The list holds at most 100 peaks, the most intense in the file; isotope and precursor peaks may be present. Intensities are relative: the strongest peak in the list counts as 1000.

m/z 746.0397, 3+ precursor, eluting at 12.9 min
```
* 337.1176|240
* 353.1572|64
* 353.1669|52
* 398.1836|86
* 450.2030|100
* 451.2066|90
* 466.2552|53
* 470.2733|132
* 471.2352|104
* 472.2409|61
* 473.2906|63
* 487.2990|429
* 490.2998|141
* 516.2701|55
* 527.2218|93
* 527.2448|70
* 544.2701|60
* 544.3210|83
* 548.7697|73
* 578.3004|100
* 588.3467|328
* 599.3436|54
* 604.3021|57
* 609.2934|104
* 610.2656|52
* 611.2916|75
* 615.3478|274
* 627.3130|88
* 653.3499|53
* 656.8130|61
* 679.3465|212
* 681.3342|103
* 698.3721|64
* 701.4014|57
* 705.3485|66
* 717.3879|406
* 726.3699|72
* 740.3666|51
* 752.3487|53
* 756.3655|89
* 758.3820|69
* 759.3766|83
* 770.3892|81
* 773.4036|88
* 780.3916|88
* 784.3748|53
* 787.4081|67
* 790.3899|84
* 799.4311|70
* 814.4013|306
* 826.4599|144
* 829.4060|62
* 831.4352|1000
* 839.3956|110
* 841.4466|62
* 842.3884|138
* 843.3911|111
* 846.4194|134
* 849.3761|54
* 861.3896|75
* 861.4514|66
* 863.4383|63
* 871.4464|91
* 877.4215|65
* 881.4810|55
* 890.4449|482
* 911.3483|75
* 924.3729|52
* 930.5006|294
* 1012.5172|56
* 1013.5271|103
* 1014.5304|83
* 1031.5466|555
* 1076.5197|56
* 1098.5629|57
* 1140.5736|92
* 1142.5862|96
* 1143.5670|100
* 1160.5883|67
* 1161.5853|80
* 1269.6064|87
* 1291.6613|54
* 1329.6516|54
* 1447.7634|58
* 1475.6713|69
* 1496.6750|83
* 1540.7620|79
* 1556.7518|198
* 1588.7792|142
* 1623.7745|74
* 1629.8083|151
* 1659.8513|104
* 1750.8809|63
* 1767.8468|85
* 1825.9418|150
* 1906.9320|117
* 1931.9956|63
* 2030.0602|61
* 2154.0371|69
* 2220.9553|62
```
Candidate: (ac)-M(ox)FLKTPNWETVNETPKSR - 0.99
Mods: acetylation on the N-terminus and oxidation on M1 | Chemical formula: C99H154N26O31S | Explained intensity: 53% | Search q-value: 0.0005 | Protein match: Protein SRL3 (SRL3, P36167) | Order taken from the database: M1-F2, P6-N7, P15-R18
Peaks accounted for: {"487.2990": "y4+", "588.3467": "y5+", "717.3879": "y6+", "831.4352": "y7+", "930.5006": "y8+", "1031.5466": "y9+", "516.2701": "y9++", "1160.5883": "y10+", "337.1176": "b2+", "450.2030": "b3+", "578.3004": "b4+", "679.3465": "b5+", "890.4449": "b7+", "1076.5197": "b8+", "470.2733": "y4-NH3+", "814.4013": "y7-NH3+", "1013.5271": "y9-H2O+", "1142.5862": "y10-H2O+", "1143.5670": "y10-NH3+", "1329.6516": "y11-NH3+", "770.3892": "y13-H2O++", "615.3478": "b5-CH4SO+", "758.3820": "b6-H2O+", "759.3766": "b6-NH3+", "1012.5172": "b8-CH4SO+", "740.3666": "p-NH3+++", "398.1836": "internal PNW", "490.2998": "internal FLKT", "527.2218": "internal PNWE", "1014.5304": "y9-H2O+ 13C", "1161.5853": "y10+ 13C"}

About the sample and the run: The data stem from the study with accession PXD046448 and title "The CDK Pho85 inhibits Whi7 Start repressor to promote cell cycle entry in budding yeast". Sample source (organism): Saccharomyces cerevisiae. Sample conditions: genotype: wild type; method: TiO2 phospho enrichment, timsTOF Flex ddaPASEF. Proteolysis was carried out with trypsin.